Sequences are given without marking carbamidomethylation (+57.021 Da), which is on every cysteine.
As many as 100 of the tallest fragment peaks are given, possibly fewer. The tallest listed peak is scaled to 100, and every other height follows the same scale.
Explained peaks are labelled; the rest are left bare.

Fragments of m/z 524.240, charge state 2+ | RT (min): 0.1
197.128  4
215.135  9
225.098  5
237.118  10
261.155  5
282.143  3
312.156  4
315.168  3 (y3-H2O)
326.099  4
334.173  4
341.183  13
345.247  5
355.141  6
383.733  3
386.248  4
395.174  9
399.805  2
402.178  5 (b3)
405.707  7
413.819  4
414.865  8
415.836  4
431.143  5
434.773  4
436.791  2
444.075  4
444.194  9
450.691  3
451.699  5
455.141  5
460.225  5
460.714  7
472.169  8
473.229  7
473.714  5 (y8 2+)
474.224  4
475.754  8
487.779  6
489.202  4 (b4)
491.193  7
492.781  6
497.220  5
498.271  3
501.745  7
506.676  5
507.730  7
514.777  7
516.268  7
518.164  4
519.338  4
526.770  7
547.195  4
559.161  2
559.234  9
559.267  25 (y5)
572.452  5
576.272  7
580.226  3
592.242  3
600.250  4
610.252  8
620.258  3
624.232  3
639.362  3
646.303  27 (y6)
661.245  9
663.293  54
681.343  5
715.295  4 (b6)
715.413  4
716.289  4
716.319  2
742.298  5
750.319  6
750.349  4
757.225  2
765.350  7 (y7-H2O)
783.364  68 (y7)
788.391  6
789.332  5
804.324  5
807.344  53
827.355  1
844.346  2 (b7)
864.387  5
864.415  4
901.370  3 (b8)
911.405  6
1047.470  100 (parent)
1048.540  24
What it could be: {"TYHSPEEGK": "99%"}
Modifications: none
Elemental formula: C45H66N12O17
Matched intensity: 33%
Cleavages seen: 7 of 8
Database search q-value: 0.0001
Source protein: MAP-homologous protein 1 (MHP1, P43638)
Position in protein: 242-250
Organism: Saccharomyces cerevisiae
Order not fixed by the main ion series: P5-E6

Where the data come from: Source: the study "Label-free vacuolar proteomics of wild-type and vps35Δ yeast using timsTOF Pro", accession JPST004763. Organism(s): Saccharomyces cerevisiae. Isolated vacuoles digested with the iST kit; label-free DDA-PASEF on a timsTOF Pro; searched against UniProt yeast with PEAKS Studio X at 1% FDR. The proteins underwent trypsin digestion. The mass spectrometer used for acquisition was timsTOF Pro.